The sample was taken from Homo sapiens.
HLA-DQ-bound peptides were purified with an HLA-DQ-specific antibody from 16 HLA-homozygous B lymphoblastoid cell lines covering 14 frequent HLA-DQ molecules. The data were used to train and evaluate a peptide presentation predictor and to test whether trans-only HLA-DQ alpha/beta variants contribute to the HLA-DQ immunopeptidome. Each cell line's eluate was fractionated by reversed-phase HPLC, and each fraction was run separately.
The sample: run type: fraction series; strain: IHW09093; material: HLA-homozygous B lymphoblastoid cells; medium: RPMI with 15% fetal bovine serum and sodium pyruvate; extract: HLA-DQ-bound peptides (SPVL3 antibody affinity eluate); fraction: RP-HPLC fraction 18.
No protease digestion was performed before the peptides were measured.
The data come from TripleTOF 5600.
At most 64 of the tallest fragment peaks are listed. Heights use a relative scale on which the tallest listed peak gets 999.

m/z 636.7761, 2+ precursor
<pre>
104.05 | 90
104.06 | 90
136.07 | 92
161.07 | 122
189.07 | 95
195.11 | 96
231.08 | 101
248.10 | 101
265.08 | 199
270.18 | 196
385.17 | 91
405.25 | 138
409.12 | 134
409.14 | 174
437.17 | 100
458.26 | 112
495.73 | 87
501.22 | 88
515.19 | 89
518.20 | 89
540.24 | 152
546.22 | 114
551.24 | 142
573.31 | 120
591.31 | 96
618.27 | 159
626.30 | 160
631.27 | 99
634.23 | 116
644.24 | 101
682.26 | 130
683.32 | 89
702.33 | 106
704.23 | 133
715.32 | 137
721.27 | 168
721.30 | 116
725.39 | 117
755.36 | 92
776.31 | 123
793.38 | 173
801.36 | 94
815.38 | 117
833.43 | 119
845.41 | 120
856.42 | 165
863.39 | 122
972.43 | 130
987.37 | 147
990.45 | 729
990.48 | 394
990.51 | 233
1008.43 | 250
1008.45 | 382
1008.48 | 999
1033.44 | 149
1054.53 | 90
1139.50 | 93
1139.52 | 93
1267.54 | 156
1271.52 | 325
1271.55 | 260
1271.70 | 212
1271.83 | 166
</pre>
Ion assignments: 990.45 [b(11)-H2O]; 1008.45 [b(11)]; 265.08 [y(2)]; 270.18 [b(3)]; 409.14 [y(4)]; 793.38 [b(8)]; 682.26 [y(7)]; 573.31 [b(6)-H2O]; 437.17 [internal YGTD]; 591.31 [b(6)]; 1139.50 [b(12)]; 104.05 [immonium M]
Top hit: LVGYGTDSASGMD
Conf.: 99%
Modified residues: none | Theoretical neutral mass: 1271.5340 Da | Mass error: +2.9 ppm | Explained intensity: 24% | Cleavages seen: 6 of 12 | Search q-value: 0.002 | Observed mass: 1271.538 Da | Residues the ladder does not order: L1-G3, Y4-T6, D7-S8, S10-G11